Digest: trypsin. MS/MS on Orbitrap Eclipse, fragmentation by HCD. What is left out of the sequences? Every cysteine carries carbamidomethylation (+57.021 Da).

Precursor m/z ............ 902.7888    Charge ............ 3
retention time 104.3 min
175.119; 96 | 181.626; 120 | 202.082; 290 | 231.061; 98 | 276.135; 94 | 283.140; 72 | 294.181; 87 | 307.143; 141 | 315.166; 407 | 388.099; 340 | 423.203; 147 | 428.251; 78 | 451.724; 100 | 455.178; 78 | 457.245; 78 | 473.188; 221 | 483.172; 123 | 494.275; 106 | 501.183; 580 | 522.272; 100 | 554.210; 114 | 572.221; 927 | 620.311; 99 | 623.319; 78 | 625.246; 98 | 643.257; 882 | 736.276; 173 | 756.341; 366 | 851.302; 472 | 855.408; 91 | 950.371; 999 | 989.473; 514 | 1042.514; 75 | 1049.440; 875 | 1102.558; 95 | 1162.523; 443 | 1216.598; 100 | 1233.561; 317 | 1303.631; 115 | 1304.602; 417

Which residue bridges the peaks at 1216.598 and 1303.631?
The residue matching the gap of 87.033 is serine (S), residue mass 87.032.

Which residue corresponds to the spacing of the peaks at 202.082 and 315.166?
The residue matching the gap of 113.084 is leucine or isoleucine (L/I), residue mass 113.084.

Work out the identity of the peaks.
202.08: b2 | 294.18: y2 | 315.17: b3 | 428.25: b4 | 451.72: y7++ | 457.25: y3 | 620.31: y4 | 989.47: y8 | 1042.51: b10 | 1102.56: y9 | 1216.60: y10 | 1303.63: y11

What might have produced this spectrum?
SNLLTQDNGVLTFSNLSPGQYYFK
Estimated confidence: 0.99
Next best: none close

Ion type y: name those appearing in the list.
y2, y3, y4, y7, y8, y9, y10 and y11.

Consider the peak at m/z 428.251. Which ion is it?
The peak at m/z 428.251 comes from b4, that is, the first 4 residues (SNLL), charge 1+.

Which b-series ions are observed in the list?
b2, b3, b4 and b10.